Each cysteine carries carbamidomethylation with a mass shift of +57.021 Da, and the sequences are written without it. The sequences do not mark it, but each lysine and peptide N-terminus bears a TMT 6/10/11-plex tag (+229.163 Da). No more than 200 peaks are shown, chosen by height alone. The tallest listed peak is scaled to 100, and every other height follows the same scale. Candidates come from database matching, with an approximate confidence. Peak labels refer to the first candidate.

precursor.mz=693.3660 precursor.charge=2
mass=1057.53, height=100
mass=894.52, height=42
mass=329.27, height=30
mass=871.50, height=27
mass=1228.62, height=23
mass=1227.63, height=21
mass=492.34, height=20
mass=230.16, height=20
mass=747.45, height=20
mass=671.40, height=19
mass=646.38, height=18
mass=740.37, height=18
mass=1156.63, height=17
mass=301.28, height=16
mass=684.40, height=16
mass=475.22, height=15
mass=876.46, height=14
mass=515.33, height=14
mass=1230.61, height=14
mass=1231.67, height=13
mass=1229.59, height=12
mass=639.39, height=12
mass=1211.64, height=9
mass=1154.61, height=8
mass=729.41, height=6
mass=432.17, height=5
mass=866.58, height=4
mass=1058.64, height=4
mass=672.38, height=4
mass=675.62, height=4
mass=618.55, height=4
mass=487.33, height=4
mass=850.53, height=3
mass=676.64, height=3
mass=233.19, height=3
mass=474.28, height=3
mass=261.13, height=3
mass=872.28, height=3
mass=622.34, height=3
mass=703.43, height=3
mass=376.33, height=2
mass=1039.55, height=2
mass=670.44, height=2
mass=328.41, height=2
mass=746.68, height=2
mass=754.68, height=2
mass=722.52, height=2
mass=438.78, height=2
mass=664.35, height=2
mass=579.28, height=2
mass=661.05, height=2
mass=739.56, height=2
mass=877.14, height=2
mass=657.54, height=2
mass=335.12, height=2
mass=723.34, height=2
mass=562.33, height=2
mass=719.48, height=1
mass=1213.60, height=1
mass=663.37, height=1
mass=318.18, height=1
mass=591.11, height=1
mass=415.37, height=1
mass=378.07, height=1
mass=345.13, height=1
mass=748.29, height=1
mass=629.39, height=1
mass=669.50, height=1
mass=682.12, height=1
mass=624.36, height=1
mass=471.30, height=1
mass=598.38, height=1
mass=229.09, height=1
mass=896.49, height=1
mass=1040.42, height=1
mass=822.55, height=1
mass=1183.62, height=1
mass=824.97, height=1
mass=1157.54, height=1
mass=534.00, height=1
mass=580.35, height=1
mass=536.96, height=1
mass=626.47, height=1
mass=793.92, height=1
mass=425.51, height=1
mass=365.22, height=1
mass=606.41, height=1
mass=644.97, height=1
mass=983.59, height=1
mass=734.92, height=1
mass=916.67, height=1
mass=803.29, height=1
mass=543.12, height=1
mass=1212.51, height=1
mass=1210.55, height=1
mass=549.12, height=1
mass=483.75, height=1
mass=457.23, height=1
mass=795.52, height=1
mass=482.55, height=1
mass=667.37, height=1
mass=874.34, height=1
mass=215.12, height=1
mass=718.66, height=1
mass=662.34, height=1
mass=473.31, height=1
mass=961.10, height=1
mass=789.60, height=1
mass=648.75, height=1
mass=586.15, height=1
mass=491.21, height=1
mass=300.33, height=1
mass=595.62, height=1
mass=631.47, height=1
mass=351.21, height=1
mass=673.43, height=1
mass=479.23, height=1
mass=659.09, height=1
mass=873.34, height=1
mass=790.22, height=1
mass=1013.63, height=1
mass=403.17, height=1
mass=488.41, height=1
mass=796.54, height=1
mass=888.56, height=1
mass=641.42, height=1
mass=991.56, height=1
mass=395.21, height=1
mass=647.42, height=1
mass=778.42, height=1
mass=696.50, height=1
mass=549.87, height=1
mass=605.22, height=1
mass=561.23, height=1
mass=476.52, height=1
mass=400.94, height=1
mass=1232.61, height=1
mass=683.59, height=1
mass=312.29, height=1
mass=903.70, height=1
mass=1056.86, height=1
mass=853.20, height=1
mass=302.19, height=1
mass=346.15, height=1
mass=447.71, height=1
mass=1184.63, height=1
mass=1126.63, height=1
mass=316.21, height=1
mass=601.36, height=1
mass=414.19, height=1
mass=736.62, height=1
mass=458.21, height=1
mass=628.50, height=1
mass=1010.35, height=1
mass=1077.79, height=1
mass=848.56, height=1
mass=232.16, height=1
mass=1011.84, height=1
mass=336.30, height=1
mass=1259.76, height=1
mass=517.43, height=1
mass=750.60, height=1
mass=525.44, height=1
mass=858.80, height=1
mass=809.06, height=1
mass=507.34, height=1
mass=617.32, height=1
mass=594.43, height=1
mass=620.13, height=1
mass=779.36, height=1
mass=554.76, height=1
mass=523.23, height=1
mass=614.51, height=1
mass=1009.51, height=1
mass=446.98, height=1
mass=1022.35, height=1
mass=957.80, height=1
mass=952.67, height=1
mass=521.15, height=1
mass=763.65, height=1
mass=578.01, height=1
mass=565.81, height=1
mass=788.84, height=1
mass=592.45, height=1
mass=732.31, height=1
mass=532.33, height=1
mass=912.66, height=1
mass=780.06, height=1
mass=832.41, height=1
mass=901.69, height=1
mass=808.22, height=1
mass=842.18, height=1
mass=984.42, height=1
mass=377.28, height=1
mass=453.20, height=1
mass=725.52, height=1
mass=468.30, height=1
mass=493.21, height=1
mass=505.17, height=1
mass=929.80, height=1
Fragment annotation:
492.34: y4
639.39: y5
740.37: y6
871.50: y7
1057.53: y8
329.27: b1
515.33: b2
646.38: b3
747.45: b4
894.52: b5
1154.61: b7
1211.64: b8
474.28: y4-H2O
475.22: y4-NH3
622.34: y5-NH3
722.52: y6-H2O
1039.55: y8-H2O
729.41: b4-H2O
876.46: b5-H2O
301.28: a1
487.33: a2
866.58: a5
684.40: precursor-H2O^2
493.21: y4+i
647.42: b3+i
748.29: b4+i
1040.42: y8-H2O+i
1058.64: y8+i
1212.51: b8+i
Proposed peptides:
* VWMTFPYGR (very strong)
Mods: only the fixed ones; Theoretical neutral mass: 1384.7165 Da; Mass error: +0.7 ppm; Share of listed intensity explained: 58%; Bonds covered: 7 of 8; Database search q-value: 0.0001; Measured neutral mass: 1384.717 Da

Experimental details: The biological material was derived from Homo sapiens. Sample details: run type: fraction series; strain: Jurkat; material: cells; health: T-cell acute lymphoblastic leukemia cell line; time: 4 hours; tmt channels: vehicle (DMSO) x3, ALV1 1 µM, ALV2 1 µM; fraction: 8. The peptides result from digestion with trypsin. Spectra were recorded on Orbitrap Fusion Lumos using CID fragmentation. Fragment masses are of low resolution, good to about 0.5 m/z.